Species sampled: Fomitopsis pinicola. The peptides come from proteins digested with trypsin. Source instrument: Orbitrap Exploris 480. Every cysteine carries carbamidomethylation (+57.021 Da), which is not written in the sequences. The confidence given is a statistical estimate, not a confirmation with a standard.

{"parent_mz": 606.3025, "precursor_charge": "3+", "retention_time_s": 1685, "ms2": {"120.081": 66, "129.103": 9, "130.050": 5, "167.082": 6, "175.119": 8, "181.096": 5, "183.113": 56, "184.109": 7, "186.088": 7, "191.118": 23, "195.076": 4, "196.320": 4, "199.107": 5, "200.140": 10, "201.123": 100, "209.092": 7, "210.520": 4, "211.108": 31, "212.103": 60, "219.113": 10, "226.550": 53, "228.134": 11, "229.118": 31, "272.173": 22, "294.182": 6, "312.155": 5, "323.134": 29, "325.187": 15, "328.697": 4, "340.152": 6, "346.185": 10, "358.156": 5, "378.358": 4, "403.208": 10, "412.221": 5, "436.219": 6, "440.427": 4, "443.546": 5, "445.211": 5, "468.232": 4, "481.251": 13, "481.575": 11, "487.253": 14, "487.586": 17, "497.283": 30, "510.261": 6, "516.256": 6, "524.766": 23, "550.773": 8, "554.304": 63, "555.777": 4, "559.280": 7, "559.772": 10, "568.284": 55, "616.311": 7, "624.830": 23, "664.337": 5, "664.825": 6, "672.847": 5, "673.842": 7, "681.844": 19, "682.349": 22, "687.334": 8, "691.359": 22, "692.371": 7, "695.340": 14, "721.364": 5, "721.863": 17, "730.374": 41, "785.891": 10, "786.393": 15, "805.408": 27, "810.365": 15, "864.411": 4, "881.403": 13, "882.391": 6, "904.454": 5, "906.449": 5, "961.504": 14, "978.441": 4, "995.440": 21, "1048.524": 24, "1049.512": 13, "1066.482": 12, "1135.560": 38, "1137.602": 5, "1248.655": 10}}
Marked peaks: 201.123 (a2) | 554.304 (y6) | 212.103 (int PN) | 568.284 (y12 2+) | 730.374 (y15 2+) | 1135.560 (y12) | 229.118 (b2) | 211.108 (b2-H2O) | 497.283 (y5) | 805.408 (y8) | 1048.524 (y11) | 524.766 (y11 2+) | 624.830 (y13 2+) | 691.359 (y7) | 272.173 (y2) | 682.349 (b6) | 681.844 (y14 2+) | 721.863 (y15-NH3 2+) | 487.586 (y15 3+ isotope) | 325.187 (int PNL) | 786.393 (y16-NH3 2+) | 961.504 (y10) | 487.253 (y15 3+) | 481.251 (y10 2+) | 228.134 (int NL) | 200.140 (int NL-CO) | 1248.655 (y13) | 785.891 (y16-H2O 2+) | 403.208 (y8 2+) | 559.772 (y12-NH3 2+) | 346.185 (y7 2+) | 175.119 (y1) | 616.311 (y13-NH3 2+) | 184.109 (int PN-CO) | 559.280 (y12-H2O 2+) | 340.152 (b3-H2O) | 516.256 (y11-NH3 2+) | 412.221 (int PNLS) | 358.156 (b3) | 721.364 (y15-H2O 2+) | 664.337 (b6-H2O) | 672.847 (y14-H2O 2+)
Interpretation: EVEPNLSSGVNHGPGAPR 99%
Calculated monoisotopic mass: 1815.8864 Da
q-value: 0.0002
Protein match: Thiolase-like protein (FOMPIDRAFT_1124121, S8E890)
Protein positions: 140-157
Precursor neutral mass: 1815.886 Da
Apparently also in the isolation window: FANADNASEFK, 2+, precursor 607.28. Ions: 219.113 (b2) | 294.182 (y2) | 695.340 (y6) | 810.365 (y7) | 881.403 (y8) | 995.440 (y9) | 1066.482 (y10)